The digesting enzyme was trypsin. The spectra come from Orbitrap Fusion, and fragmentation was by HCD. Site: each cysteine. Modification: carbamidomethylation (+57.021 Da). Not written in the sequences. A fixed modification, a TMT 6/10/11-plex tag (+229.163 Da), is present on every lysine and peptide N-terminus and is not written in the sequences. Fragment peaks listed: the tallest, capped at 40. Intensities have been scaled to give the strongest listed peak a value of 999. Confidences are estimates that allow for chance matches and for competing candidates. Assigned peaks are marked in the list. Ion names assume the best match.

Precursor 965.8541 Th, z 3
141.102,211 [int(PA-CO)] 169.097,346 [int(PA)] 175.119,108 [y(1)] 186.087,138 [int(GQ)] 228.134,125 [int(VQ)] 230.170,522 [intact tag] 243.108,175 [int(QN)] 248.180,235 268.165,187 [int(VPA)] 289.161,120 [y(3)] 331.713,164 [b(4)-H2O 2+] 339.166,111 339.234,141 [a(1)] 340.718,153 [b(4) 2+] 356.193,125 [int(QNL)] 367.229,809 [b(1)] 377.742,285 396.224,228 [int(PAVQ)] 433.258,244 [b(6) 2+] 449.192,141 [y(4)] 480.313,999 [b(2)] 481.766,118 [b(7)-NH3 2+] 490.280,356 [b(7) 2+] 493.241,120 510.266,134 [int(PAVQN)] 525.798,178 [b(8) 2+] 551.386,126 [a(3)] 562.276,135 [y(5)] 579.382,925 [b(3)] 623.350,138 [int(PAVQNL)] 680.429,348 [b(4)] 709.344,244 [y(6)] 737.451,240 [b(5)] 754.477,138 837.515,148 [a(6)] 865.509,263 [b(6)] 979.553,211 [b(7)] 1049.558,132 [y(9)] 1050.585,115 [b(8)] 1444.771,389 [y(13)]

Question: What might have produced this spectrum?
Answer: HLVTGQNANSTVPAVQNLLFLCGGR - confident, 99%

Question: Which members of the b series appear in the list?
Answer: b1, b2, b3, b4, b5, b6, b7 and b8.